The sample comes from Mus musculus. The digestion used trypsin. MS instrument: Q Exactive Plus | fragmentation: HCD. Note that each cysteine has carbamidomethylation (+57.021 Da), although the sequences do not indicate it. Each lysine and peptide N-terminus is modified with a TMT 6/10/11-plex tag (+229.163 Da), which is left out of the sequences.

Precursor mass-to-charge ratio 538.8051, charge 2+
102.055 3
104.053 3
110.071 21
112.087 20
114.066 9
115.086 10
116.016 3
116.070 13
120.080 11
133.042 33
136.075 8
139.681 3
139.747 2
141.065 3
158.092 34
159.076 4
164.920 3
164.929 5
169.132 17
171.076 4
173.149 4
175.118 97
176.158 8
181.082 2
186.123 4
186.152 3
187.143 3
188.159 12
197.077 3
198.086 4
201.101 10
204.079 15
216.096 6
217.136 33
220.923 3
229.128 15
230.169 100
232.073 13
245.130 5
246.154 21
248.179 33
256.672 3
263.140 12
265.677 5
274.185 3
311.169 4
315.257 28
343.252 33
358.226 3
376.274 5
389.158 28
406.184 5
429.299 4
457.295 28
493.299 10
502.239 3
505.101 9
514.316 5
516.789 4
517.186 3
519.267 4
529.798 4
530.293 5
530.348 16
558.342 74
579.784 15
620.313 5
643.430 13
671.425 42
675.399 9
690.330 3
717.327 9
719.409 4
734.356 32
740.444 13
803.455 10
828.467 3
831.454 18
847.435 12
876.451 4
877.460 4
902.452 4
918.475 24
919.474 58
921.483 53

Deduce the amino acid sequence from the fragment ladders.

The precursor sits at m/z 538.8051 with charge 2+, so the neutral mass is 1075.596 Da.

y series, C-terminal residue first, counted from water plus a proton (19.018):
y1 175.118: +156.100 = R
y2 246.154: +71.036 = A
y3 406.184: +160.030 = C(+57.02)
y4 519.267: +113.083 = L/I
y5 620.313: +101.046 = T
y6 734.356: +114.043 = N
Subtract the last y ion from the whole peptide (MH+): 342.25 = L/I with the terminal +229.16

Here is the b series, read from the N-terminus and starting from a proton (1.007):
b1 343.252: +342.245 = L/I with the terminal +229.16
b2 457.295: +114.043 = N
b3 558.342: +101.047 = T
b4 671.425: +113.083 = L/I
b5 831.454: +160.029 = C(+57.02)
Subtract the last b ion from the whole peptide (MH+, less water): 227.14 = a gap, perhaps A + R, or L/I + N, or Q + V

The matching sequence is LNTLCAR, which has a calculated mass of 1075.601 Da. Note that the steps do not separate L from I.

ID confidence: high
Annotation: y1 (175.12), y2 (246.15), y3 (406.18), y4 (519.27), y5 (620.31), y6 (734.36), b1 (343.25), b2 (457.30), b3 (558.34), b4 (671.43), b5 (831.45), y1-NH3 (158.09), y2-NH3 (229.13), y3-NH3 (389.16), y4-NH3 (502.24), y6-NH3 (717.33), a1 (315.26), a2 (429.30), a3 (530.35), a4 (643.43), a5 (803.46), precursor-H2O^2 (529.80), precursor-NH3^2 (530.29), int(NT-H2O) (198.09), int(CA-CO) (204.08), int(NT) (216.10), int(CA) (232.07), immonium R-NH3 (112.09), immonium C(cam) (133.04), intact tag (230.17)